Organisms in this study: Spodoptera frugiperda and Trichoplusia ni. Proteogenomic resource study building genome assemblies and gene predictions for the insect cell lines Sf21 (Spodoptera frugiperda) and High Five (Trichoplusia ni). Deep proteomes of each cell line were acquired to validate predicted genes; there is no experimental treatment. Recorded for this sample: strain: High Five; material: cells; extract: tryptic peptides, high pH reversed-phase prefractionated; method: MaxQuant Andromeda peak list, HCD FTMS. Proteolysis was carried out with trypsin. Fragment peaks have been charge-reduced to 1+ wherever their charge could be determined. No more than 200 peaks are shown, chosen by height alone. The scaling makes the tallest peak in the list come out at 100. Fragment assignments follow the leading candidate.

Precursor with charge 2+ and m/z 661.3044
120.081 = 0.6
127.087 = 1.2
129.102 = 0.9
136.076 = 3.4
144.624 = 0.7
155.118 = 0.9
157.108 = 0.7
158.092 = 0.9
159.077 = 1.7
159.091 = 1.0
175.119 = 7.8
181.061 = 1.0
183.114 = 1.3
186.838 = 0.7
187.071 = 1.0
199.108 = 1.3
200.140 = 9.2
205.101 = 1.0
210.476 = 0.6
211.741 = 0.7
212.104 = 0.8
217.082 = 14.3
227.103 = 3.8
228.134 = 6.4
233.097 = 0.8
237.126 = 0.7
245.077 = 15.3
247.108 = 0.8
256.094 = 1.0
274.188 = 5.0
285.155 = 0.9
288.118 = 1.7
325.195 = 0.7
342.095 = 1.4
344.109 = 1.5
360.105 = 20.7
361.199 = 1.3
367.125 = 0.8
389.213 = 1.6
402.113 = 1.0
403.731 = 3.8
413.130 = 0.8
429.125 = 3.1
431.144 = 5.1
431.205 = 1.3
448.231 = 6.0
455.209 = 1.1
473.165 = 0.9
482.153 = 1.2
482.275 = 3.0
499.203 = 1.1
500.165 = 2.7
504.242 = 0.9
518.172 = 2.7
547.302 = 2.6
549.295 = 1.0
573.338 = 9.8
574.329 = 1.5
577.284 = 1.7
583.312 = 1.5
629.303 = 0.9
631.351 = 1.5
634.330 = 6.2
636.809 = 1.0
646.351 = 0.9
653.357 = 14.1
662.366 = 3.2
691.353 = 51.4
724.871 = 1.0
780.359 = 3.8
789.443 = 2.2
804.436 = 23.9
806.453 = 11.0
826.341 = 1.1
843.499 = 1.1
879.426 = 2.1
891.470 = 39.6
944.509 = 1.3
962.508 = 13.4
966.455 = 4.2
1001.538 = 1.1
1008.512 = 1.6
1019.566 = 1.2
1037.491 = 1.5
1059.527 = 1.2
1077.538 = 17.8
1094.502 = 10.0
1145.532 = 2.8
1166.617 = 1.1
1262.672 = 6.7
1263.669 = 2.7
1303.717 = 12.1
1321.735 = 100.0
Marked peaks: 175.119 = y1 +R, 361.199 = y2 +W, 448.231 = y3 +S, 547.302 = y4 +V, 634.330 = y5 +S, 691.353 = y6 +G, 804.436 = y7 +L, 891.470 = y8 +S, 962.508 = y9 +A, 1077.538 = y10 +D, 245.077 = b2 +DE, 360.105 = b3 +D, 431.144 = b4 +A, 518.172 = b5 +S, 157.108 = y1-18, 158.092 = y1-17, 431.205 = y3-17, 1059.527 = y10-18, 342.095 = b3-18, 413.130 = b4-18, 500.165 = b5-18, 217.082 = a2, 159.077 = int(AS), 187.071 = int(DA), 159.091 = imm(W)
Leading candidate: DEDASLGSVSWR
How sure: 99%
Next best: none
Modifications: none; Monoisotopic mass: 1320.5946 Da; Precursor error: -0.3 ppm; Measured neutral mass: 1320.594 Da